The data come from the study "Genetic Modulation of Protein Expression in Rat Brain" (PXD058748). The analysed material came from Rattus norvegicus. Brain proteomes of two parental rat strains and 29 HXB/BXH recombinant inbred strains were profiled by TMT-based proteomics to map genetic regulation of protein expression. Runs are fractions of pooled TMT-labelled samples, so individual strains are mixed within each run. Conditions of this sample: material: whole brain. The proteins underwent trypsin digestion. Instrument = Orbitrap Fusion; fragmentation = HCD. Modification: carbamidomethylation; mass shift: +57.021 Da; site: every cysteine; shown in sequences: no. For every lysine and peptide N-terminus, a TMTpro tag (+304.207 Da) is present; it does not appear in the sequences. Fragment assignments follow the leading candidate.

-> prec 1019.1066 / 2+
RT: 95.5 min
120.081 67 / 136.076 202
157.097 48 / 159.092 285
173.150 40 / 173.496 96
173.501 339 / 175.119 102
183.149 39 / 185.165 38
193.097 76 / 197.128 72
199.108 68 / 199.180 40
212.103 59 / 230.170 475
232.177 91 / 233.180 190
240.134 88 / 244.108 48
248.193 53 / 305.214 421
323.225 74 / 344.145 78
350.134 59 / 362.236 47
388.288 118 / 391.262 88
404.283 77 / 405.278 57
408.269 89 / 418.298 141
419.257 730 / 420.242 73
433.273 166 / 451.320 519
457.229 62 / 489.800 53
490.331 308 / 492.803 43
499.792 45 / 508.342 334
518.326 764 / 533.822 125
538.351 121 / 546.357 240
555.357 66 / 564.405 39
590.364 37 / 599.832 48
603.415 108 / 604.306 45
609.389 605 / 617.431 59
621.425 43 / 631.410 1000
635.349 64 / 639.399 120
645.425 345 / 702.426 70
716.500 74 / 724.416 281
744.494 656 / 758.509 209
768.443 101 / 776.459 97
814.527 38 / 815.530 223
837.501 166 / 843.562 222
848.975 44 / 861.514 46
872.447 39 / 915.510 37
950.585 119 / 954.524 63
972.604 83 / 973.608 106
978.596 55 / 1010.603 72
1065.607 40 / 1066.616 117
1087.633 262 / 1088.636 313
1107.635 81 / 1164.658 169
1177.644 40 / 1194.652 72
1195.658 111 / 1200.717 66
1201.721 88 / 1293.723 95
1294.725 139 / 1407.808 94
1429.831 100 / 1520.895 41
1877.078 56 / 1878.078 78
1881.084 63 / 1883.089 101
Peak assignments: 305.214 = cleaved tag | 344.145 = internal VED | 391.262 = a1 | 419.257 = b1 | 451.320 = y1 | 457.229 = internal IVED | 490.331 = a2 | 508.342 = y2 | 518.326 = b2 | 603.415 = a3 | 609.389 = y3 | 631.410 = b3 | 716.500 = a4 | 724.416 = y4 | 744.494 = b4 | 837.501 = y5 | 843.562 = b5 | 950.585 = y6 | 972.604 = b6 | 1010.603 = precursor-NH3^2 | 1065.607 = y7 | 1087.633 = b7 | 1088.636 = b7 isotope | 1194.652 = y8 | 1200.717 = b8 | 1201.721 = b8 isotope | 1293.723 = y9 | 1294.725 = y9 isotope
Potential peptides:
1) NVLIVEDIIDTGK (0.99)
Modifications: only the fixed ones; Molecular formula: C79[13C]14H159N17[15N]4O28; Calculated mass: 2036.2015 Da; Intensity explained: 52%; Cleavages seen: 12 of 12; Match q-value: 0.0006; Order not shown by the fragments: none